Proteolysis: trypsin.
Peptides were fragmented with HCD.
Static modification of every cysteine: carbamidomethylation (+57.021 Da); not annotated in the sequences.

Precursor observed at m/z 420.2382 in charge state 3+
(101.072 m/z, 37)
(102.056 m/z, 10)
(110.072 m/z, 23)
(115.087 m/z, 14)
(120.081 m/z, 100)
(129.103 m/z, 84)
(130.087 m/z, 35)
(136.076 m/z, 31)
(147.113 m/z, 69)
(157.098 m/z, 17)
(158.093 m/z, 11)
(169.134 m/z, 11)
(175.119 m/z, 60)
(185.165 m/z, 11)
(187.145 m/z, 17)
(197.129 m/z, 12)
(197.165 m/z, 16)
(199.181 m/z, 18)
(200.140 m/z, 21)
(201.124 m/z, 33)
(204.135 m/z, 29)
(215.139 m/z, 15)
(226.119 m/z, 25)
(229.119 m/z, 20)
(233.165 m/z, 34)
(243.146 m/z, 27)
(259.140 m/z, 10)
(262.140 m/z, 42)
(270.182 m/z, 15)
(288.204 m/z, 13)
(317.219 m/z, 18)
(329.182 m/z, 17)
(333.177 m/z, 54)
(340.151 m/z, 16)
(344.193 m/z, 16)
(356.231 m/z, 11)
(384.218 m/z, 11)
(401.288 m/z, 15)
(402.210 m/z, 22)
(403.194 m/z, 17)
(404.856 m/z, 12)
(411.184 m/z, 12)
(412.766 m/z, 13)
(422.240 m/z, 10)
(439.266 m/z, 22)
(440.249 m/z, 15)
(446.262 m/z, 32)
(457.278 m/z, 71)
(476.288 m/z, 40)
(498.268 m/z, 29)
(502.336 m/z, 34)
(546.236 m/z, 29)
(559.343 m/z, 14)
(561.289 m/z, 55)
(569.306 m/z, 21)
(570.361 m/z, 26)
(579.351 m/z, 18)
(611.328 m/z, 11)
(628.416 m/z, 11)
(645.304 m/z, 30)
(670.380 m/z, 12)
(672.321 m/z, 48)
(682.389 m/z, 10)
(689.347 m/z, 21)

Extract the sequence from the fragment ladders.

With a charge of 3+, the precursor at m/z 420.2382 amounts to 1257.693 Da as a neutral molecule.

y-ion series, C-terminus onward, starting at 19.018 (water plus a proton):
y1 147.113: +128.095 = K
y2 262.140: +115.027 = D
y3 333.177: +71.037 = A
y4 446.262: +113.085 = L/I
y5 561.289: +115.027 = D
y6 689.347: +128.058 = Q
MH+ exceeds the last y ion by 569.35, corresponding to a gap, left open

Starting from a proton (1.007), the b series reads from the N-terminus:
b2 243.146: +242.139 = a gap that fits E + L/I, or K + N (order open)
b3 344.193: +101.047 = T
b4 457.278: +113.085 = L/I
b5 570.361: +113.083 = L/I

Result: <gap 242.139>TLLQDLADK, incomplete where a mass is shown. Each L may be isoleucine.

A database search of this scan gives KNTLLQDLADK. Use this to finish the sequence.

The gap of 242.139 is KN, calculated 242.138.
Peptide mass: 1257.693 Da (calculated).

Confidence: 99%
Annotated peaks:
129.103: y1-18
457.278: b4
147.113: y1
561.289: y5
333.177: y3
672.321: y6-17
262.140: y2
101.072: Imm-Q
130.087: y1-17
446.262: y4
243.146: b2
570.361: b5
226.119: b2-17
439.266: b4-18
689.347: y6
329.182: int. NTL
344.193: b3
440.249: b4-17